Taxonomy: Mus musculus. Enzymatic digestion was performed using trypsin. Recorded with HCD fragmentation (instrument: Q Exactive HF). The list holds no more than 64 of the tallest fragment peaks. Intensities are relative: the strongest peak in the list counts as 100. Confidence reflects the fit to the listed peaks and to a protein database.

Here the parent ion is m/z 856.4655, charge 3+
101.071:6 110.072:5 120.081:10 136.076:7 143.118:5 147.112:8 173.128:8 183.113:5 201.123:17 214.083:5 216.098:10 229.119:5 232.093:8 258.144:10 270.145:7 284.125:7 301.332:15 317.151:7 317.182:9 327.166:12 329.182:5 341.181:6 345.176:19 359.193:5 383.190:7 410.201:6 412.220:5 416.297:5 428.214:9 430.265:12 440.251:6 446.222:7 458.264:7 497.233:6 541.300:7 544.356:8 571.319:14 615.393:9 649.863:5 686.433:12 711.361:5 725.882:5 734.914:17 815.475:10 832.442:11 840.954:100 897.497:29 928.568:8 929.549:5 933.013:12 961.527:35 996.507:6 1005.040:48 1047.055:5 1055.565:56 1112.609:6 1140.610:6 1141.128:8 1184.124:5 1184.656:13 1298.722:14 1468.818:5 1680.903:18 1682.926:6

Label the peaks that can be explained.
| m/z | ion |
|---|---|
| 147.112 | y1 |
| 416.297 | y3 |
| 544.356 | y4 |
| 615.393 | y5 |
| 686.433 | y6 |
| 815.475 | y7 |
| 1298.722 | y11 |
| 649.863 | y11++ |
| 1468.818 | y13 |
| 734.914 | y13++ |
| 1680.903 | y15 |
| 840.954 | y15++ |
| 897.497 | y16++ |
| 933.013 | y17++ |
| 961.527 | y18++ |
| 1005.040 | y19++ |
| 1055.565 | y20++ |
| 1140.610 | y22++ |
| 1184.124 | y23++ |
| 201.123 | b2 |
| 345.176 | b4 |
| 458.264 | b5 |
| 832.442 | y15-NH3++ |
| 1047.055 | y20-NH3++ |
| 183.113 | b2-H2O |
| 270.145 | b3-H2O |
| 327.166 | b4-H2O |
| 440.251 | b5-H2O |
| 541.300 | b6-H2O |
| 173.128 | a2 |
| 317.182 | a4 |
| 430.265 | a5 |
| 214.083 | int(SSG-H2O) |
| 216.098 | int(SGA) |
| 232.093 | int(SSG) |
| 258.144 | int(SGL) |
| 284.125 | int(PDA) |
| 329.182 | int(SGAL) |
| 359.193 | int(SGLT) |
| 383.190 | int(PDAV) |
| 497.233 | int(PDAVN) |
| 101.071 | Q immonium |

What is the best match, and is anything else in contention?
LSSGLTSGALPDAVNQQLEAAQRLK, almost certain